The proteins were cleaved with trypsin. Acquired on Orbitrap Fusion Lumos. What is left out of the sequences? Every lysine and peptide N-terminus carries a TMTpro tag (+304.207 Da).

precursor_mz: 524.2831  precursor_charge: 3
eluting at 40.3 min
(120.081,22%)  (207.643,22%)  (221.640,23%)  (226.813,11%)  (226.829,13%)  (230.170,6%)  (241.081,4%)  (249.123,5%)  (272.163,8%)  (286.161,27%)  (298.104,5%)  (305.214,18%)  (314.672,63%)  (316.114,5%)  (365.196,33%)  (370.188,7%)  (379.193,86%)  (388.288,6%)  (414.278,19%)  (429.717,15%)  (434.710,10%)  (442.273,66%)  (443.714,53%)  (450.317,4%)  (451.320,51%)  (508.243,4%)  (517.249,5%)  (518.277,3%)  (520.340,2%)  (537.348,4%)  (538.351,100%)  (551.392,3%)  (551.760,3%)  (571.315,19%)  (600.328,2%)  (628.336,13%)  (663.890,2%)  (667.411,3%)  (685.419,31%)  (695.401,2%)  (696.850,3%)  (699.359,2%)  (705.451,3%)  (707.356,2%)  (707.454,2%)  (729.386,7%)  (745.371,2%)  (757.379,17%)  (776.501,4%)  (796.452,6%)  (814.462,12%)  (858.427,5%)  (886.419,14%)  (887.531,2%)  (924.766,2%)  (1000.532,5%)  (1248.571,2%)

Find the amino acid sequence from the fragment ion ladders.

The precursor sits at m/z 524.2831 with charge 3+, so the neutral mass is 1569.827 Da.

y ions: C-terminus first, starting mass water plus a proton (19.018):
y1 451.320: +432.302 = K(+304.21)
y2 538.351: +87.031 = S
y3 685.419: +147.068 = F
y4 814.462: +129.043 = E
y ion 1000.532: +186.070 = a gap that fits W, or A + D, or E + G (order open)
Step from the last y ion to MH+: 570.30 = a gap that fits E + H, after taking off the terminal +304.21 (order open)

b ladder as read from the N-terminus, with a proton (1.007) as the base:
b1 442.273: +441.266 = H with the terminal +304.21
b2 571.315: +129.042 = E
b3 628.336: +57.021 = G
b4 757.379: +129.043 = E
b5 886.419: +129.040 = E
MH+ - H2O - last b ion: 666.41 = a stretch that the mass alone does not identify

Sequence matched: HEGEEFSK (theoretical mass 1569.828 Da).

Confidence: very high
Peak assignments:
- 538.351: y2
- 379.193: b4²⁺
- 442.273: b1
- 314.672: b3²⁺
- 443.714: b5²⁺
- 451.320: y1
- 685.419: y3
- 286.161: b2²⁺
- 221.640: b1²⁺
- 120.081: F immonium
- 571.315: b2
- 414.278: a1
- 305.214: whole tag
- 757.379: b4
- 886.419: b5
- 628.336: b3
- 814.462: y4
- 434.710: b5-H2O²⁺
- 729.386: a4
- 370.188: b4-H2O²⁺
- 796.452: y4-H2O
- 517.249: b6²⁺
- 858.427: a5
- 1000.532: y6
- 316.114: internal EGE
- 298.104: internal EGE-H2O
- 508.243: b6-H2O²⁺
- 518.277: precursor-H2O³⁺
- 551.760: b7-H2O²⁺
- 667.411: y3-H2O
- 520.340: y2-H2O